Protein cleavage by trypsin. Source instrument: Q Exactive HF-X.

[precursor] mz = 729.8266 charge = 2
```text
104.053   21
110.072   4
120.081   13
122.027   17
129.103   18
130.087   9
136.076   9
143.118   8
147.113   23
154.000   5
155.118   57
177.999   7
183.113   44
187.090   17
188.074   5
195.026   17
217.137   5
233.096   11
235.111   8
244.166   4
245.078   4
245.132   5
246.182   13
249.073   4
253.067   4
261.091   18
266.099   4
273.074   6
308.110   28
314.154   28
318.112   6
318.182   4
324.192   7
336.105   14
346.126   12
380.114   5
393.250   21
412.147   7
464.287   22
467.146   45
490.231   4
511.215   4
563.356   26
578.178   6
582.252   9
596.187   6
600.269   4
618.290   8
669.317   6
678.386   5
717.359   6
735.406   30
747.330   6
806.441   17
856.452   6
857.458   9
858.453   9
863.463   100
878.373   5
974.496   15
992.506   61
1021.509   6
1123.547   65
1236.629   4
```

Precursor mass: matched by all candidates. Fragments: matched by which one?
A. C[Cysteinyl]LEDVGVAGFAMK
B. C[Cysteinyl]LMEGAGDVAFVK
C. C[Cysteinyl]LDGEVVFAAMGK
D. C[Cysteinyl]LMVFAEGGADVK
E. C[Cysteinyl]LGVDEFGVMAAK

B fits best. The matched b and y ions number 4 for A, 15 for B, 4 for C, 7 for D and 4 for E.

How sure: 90%
Explained peaks: 104.053 = imm M, 120.081 = imm F, 129.103 = y1-H2O, 130.087 = y1-NH3, 147.113 = y1, 195.026 = a1, 217.137 = internal LM-CO, 233.096 = internal ME-CO, 245.132 = internal LM, 246.182 = y2, 261.091 = internal ME, 308.110 = a2, 318.112 = internal MEG, 318.182 = internal VAF, 336.105 = b2, 393.250 = y3, 464.287 = y4, 467.146 = b3, 563.356 = y5, 578.178 = b4-H2O, 596.187 = b4, 678.386 = y6, 735.406 = y7, 806.441 = y8, 863.463 = y9, 974.496 = y10-H2O, 992.506 = y10, 1123.547 = y11, 1236.629 = y12